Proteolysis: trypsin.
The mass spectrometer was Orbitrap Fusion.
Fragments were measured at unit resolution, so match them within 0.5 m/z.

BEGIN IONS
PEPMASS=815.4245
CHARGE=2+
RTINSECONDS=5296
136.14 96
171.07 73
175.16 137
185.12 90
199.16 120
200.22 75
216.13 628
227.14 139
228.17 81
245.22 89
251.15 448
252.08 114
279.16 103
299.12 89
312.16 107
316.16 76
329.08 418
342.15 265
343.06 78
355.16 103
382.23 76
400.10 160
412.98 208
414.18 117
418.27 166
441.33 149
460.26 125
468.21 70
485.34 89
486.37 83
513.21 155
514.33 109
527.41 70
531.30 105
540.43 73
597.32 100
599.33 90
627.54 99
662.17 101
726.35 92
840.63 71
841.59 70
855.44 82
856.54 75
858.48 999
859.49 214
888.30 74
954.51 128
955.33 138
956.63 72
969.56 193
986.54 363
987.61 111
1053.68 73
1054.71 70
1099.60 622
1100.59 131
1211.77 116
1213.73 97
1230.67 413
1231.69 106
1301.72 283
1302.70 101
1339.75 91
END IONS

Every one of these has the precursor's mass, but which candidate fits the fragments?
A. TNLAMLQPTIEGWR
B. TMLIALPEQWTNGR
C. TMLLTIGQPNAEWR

Candidate A, TNLAMLQPTIEGWR. Per candidate, the matched b and y ions number 11 for A, 3 for B and 3 for C.

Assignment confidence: secure
Annotation: 175.16 y1 | 418.27 y3 | 858.48 y7 | 986.54 y8 | 1099.60 y9 | 1230.67 y10 | 1301.72 y11 | 216.13 b2 | 329.08 b3 | 531.30 b5 | 969.56 y8-NH3 | 199.16 b2-NH3 | 312.16 b3-NH3 | 382.23 b4-H2O | 513.21 b5-H2O | 859.49 y7 isotope | 987.61 y8 isotope | 1100.59 y9 isotope | 1231.69 y10 isotope | 1302.70 y11 isotope